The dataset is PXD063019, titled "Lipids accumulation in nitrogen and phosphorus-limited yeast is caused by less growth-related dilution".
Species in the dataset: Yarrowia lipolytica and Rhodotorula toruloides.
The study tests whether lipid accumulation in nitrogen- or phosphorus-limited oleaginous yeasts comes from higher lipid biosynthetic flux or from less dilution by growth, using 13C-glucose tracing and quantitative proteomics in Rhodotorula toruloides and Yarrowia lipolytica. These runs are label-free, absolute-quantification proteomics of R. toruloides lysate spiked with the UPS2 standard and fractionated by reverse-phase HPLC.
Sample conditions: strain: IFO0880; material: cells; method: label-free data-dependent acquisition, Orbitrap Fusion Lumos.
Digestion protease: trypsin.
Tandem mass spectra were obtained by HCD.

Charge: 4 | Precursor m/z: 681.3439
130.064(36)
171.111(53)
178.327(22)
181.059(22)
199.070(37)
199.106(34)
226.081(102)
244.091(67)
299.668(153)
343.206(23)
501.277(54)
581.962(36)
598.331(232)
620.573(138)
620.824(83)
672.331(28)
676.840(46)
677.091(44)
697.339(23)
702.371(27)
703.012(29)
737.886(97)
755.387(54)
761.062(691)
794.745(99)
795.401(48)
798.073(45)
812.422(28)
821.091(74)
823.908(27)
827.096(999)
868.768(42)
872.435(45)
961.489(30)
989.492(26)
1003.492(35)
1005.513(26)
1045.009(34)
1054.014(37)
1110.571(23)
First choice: ENPTPLRGNPGDAHRPAGWTPSAPAR [very likely]
Modifications: none | Formula: C117H180N40O36 | Monoisotopic mass: 2721.3484 Da | Bonds covered: 12 of 25 | Species: Rhodotorula toruloides | Neutral mass: 2721.346 Da
Peaks accounted for: y3 at 343.206, y5 at 501.277, y6 at 598.331, y6^2+ at 299.668, y11 at 1110.571, y13^2+ at 702.371, y14^2+ at 737.886, y15^2+ at 795.401, y16^2+ at 823.908, y17^2+ at 872.435, y17^3+ at 581.962, y22^3+ at 761.062, y23^3+ at 794.745, y24^3+ at 827.096, y24^4+ at 620.573, b2 at 244.091, b2-H2O at 226.081, b9-H2O at 961.489, b19-H2O^2+ at 1003.492, b20-H2O^2+ at 1054.014, precursor-H2O^4+ at 676.840, precursor-NH3^4+ at 677.091, internal PT-CO at 171.111, internal PT at 199.106, y24^4+ M+1 at 620.824